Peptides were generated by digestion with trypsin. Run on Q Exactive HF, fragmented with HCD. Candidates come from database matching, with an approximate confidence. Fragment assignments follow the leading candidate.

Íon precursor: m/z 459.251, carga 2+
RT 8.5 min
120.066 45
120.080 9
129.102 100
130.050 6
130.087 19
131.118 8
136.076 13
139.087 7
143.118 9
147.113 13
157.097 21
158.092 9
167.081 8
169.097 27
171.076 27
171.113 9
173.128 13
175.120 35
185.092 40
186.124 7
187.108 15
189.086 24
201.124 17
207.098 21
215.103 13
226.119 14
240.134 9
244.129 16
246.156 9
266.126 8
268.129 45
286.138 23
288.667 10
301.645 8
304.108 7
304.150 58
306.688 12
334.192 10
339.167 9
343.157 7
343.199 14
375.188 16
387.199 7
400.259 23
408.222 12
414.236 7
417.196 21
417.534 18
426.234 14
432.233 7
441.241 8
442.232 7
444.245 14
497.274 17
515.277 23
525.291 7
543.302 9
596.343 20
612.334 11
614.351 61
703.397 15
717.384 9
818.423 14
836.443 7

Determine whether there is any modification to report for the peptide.
No, none.

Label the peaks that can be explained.
614.35 b6
304.15 y3
120.07 y1
189.09 y2-H2O
400.26 int(KTVA)
286.14 y3-H2O
207.10 y2
596.34 b6-H2O
375.19 y4
187.11 a2
703.40 y7
444.25 b4
426.23 b4-H2O
818.42 y8
343.20 b3
215.10 b2

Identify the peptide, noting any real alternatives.
VDKTVAPST (99%)

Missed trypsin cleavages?
1 in total, after K3.